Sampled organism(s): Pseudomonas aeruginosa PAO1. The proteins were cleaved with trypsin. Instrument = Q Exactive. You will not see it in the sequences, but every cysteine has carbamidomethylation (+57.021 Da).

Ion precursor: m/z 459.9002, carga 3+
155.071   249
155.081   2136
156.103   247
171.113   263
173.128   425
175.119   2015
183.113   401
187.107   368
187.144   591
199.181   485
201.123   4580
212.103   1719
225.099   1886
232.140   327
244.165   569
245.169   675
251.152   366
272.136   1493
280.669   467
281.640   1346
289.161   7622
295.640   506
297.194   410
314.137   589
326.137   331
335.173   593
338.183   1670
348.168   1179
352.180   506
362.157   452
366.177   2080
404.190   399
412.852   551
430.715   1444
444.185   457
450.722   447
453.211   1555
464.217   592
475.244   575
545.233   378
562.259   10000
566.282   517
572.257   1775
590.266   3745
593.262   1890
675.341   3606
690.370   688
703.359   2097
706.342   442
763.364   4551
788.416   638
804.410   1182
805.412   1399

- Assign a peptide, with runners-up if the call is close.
  1) DIHSHLITGDNR, probability 99%

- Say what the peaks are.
  y1 = 175.119; y2 = 289.161; y3 = 404.190; y5 = 562.259; y6 = 675.341; y7 = 788.416; b3 = 366.177; b4 = 453.211; b5 = 590.266; b5(2+) = 295.640; b6 = 703.359; b6(2+) = 352.180; y2-NH3 = 272.136; y4-NH3 = 444.185; y5-NH3 = 545.233; y10-H2O(2+) = 566.282; b3-H2O = 348.168; b5-H2O = 572.257; a2 = 201.123; a3 = 338.183; internal HS = 225.099; internal IH = 251.152; internal HSH = 362.157; internal IHSH = 475.244
Likely also present: GPGLEEGMK [z=2] - b2 = 155.081; b3 = 212.103; y3 = 335.173; y4 = 464.217; y5 = 593.262; y6 = 706.342; y7 = 763.364